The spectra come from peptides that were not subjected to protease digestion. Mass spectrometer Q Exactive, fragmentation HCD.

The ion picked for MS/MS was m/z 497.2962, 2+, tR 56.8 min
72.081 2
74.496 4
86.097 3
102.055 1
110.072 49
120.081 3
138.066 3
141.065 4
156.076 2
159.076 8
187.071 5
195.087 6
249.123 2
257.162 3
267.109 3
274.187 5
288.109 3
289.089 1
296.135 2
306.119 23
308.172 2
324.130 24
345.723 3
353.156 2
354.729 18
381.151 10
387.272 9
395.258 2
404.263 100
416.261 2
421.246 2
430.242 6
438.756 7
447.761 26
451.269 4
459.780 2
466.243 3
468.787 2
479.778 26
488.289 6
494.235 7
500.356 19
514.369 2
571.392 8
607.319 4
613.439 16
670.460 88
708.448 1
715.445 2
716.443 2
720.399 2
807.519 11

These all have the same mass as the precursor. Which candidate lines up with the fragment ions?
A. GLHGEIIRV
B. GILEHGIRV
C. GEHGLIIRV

Option C. b and y ions that find a matching peak: 9 for A, 6 for B and 15 for C.

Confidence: almost certain, 99%
Labelled peaks: y2 at 274.187, y3 at 387.272, y4 at 500.356, y5 at 613.439, y6 at 670.460, y7 at 807.519, y7++ at 404.263, y8++ at 468.787, b2 at 187.071, b3 at 324.130, b4 at 381.151, b5 at 494.235, b6 at 607.319, b7 at 720.399, b8++ at 438.756, y2-NH3 at 257.162, y8-H2O++ at 459.780, b3-H2O at 306.119, b8-NH3++ at 430.242, a2 at 159.076, a3 at 296.135, a4 at 353.156, a5 at 466.243, p-H2O++ at 488.289, int. HG at 195.087, int. EH at 267.109, int. HGL at 308.172, imm V at 72.081, imm L/I at 86.097, imm E at 102.055, imm H at 110.072